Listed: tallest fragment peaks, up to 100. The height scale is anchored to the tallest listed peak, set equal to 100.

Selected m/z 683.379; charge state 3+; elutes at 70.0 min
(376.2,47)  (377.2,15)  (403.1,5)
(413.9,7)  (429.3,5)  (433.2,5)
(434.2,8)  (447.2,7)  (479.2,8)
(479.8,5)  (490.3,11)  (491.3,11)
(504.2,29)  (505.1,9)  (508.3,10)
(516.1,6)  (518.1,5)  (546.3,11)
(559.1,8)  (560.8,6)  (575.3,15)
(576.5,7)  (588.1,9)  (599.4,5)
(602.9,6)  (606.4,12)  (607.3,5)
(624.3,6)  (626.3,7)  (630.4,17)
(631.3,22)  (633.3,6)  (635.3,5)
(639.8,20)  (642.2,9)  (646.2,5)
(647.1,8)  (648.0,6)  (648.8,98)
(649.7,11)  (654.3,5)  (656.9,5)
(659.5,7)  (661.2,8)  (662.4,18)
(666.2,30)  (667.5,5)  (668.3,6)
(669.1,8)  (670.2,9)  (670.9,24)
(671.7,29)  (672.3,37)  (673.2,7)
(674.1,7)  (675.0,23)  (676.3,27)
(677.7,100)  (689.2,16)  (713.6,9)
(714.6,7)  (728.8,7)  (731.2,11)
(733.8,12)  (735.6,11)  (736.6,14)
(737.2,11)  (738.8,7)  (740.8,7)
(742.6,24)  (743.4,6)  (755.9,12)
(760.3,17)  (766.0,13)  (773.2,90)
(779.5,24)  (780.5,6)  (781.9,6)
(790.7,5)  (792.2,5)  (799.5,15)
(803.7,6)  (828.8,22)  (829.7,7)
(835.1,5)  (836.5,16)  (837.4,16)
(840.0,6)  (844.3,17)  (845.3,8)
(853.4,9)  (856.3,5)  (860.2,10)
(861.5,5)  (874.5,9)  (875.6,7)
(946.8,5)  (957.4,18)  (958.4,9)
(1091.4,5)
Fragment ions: [(376.2, "y1+ +K[+229.1629]"), (504.2, "y2+ +Q"), (575.3, "y3+ +A"), (689.2, "y4+ +N"), (760.3, "y5+ +A"), (874.5, "y6+ +N"), (1091.4, "y8+ +GC[+57.0215]"), (546.3, "y8++"), (559.1, "b3+ +[+229.1629]-ESI"), (630.4, "b4+ +A"), (731.2, "b5+ +T"), (844.3, "b6+ +L"), (957.4, "b7+ +L"), (479.2, "b7++"), (737.2, "b12++"), (773.2, "b13++ +A"), (672.3, "y4-NH3+"), (677.7, "p-H2O+++"), (377.2, "y1+ isotope"), (505.1, "y2+ isotope"), (576.5, "y3+ isotope"), (673.2, "y4-NH3+ isotope"), (958.4, "b7+ isotope")]
Rank 1: [+229.1629]-ESIATLLGC[+57.0215]NANAQK[+229.1629]
P(correct): 99%
Monoisotopic mass: 2047.1138 Da | Bond coverage: 11 of 14 | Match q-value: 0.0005 | From protein: Double zinc ribbon and ankyrin repeat-containing protein 1 (Dzank1, Q8C008) | Residues: 717-731 | Protein's organism: Mus musculus | Observed mass: 2047.115 Da | Order not shown by the fragments: E1-I3, G8-C9

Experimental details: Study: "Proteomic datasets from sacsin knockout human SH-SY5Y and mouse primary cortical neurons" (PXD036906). The specimen is from Mus musculus. Protein cleavage by trypsin. The experiment used CID for fragmentation. Fragment tolerance: 0.5 m/z.